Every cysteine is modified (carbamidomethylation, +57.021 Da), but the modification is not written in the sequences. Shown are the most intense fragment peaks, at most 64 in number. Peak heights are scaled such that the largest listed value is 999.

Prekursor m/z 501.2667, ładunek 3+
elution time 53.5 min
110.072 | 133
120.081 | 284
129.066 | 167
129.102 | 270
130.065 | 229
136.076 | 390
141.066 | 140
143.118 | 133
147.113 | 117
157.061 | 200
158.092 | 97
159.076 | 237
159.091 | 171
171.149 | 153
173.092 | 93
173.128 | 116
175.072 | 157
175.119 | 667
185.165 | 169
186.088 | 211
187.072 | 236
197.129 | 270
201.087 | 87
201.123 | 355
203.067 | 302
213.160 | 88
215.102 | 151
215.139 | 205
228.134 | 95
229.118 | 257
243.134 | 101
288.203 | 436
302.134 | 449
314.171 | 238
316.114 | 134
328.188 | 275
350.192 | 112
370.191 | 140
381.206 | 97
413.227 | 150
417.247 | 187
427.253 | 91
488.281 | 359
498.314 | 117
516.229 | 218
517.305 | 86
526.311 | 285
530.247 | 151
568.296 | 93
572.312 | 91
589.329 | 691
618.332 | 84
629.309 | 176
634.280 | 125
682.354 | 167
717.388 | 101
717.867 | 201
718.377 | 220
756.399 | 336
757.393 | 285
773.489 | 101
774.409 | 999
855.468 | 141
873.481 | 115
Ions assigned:
y7 774.409
y5 589.329
y1 175.119
b3 302.134
y2 288.203
y4 488.281
int DL-CO 201.123
y7-H2O 756.399
b2 203.067
int VDL 328.188
int DL 229.118
int DVV 314.171
b5 516.229
int GQ 186.088
int EL-CO 215.139
y3 417.247
b6 629.309
int LV-CO 185.165
a2 175.072
int DV 215.102
y8-H2O 855.468
y8 873.481
y6-H2O(2+) 350.192
int EL 243.134
y6 717.388
y1-NH3 158.092
int TA 173.092
int VVDL 427.253
int LV 213.160
int AE 201.087
Sequences that fit:
1) SDVVDLVGQTAELR (confident)
Error: -0.1 ppm
Share of listed intensity explained: 57%
Bonds covered: 11 of 13
Protein: Protein translocase subunit SecD (secD, Q0RNU3)
Protein positions: 107-120
Organism: Frankia alni

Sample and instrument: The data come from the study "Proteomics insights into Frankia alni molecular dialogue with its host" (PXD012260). The sample analysed here came from Frankia alni ACN14a. The sample: strain: ACN14a. Cleaved with trypsin. What were the spectra measured on? Q Exactive.